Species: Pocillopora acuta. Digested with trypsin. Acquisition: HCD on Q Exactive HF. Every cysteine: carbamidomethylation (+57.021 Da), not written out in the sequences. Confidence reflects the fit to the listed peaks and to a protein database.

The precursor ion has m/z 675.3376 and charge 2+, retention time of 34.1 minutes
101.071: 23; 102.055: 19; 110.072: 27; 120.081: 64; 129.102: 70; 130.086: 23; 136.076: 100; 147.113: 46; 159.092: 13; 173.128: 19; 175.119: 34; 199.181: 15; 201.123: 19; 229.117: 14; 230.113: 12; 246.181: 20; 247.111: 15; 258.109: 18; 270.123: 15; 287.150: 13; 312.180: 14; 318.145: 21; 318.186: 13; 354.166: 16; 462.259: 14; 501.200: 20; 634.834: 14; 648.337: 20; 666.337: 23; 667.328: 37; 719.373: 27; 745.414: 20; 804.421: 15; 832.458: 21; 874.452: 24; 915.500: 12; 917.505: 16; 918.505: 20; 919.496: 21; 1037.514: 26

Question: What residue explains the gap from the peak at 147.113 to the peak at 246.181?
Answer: A residue mass of 99.068, that of valine (V), matches the observed gap of 99.068.

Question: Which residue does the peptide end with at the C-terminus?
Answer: The residue is lysine (K).

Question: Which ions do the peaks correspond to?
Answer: 101.071 a1; 102.055 imm. E; 129.102 y1-H2O; 130.086 y1-NH3; 147.113 y1; 159.092 imm. W; 230.113 a2; 246.181 y2; 258.109 b2; 354.166 b3-NH3; 462.259 y4; 501.200 b4-NH3; 648.337 y5; 666.337 parent-H2O++; 719.373 y6; 832.458 y7; 915.500 y8-CH4SO

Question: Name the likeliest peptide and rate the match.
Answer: QEIM(+15.99)LAWSEVK
Confidence: good

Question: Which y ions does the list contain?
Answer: y1, y2, y4, y5, y6 and y7.

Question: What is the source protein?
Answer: Alpha-actinin (pdam_00002880, A0A3M6U9E3, Pocillopora damicornis), residues 519 to 529 (other genes whose proteins hold it: 1).